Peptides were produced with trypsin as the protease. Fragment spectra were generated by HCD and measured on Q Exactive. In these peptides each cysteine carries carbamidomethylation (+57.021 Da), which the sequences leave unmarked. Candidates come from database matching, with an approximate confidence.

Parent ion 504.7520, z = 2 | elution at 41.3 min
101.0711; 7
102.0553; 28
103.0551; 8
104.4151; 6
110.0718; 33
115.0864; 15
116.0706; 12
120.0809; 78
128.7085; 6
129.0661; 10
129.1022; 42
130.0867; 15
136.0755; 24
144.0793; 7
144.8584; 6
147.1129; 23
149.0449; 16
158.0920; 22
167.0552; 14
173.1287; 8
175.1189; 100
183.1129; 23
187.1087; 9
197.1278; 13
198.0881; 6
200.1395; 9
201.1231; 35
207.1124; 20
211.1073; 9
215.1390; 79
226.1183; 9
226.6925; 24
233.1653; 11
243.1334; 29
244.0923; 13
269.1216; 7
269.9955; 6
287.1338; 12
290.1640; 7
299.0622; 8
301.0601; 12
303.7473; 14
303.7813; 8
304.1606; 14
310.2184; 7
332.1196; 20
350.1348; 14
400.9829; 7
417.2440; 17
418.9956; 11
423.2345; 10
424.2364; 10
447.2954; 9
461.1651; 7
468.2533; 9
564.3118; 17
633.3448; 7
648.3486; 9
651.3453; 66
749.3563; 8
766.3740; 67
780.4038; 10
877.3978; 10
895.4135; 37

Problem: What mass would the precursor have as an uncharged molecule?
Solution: 1007.489 Da, calculated as (m/z − 1.00728) × 2.

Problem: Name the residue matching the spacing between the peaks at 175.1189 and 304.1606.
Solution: The gap equals 129.0417 and corresponds to glutamate (E), which has a residue mass of 129.0426.

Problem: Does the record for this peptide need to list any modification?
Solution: Modifications to report: none.

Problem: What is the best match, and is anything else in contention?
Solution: LEDSFIER
Est. probability: 99%
Could also be: -

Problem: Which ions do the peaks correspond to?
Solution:
* 175.12 = y1
* 304.16 = y2
* 417.24 = y3
* 564.31 = y4
* 651.35 = y5
* 766.37 = y6
* 895.41 = y7
* 243.13 = b2
* 158.09 = y1-NH3
* 287.13 = y2-NH3
* 877.40 = y7-H2O
* 215.14 = a2
* 350.13 = internal DSF
* 102.06 = imm E
* 120.08 = imm F

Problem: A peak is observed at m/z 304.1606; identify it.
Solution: The peak at m/z 304.1606 is the ion y2, which here means the last 2 residues (ER), charge 1+.

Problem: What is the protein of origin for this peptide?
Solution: Ribosome quality control complex subunit NEMF homolog (Clbn, Q9VBX1), residues 658 to 665 (not unique: other genes encoding it, 1).

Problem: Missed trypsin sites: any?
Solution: There are none.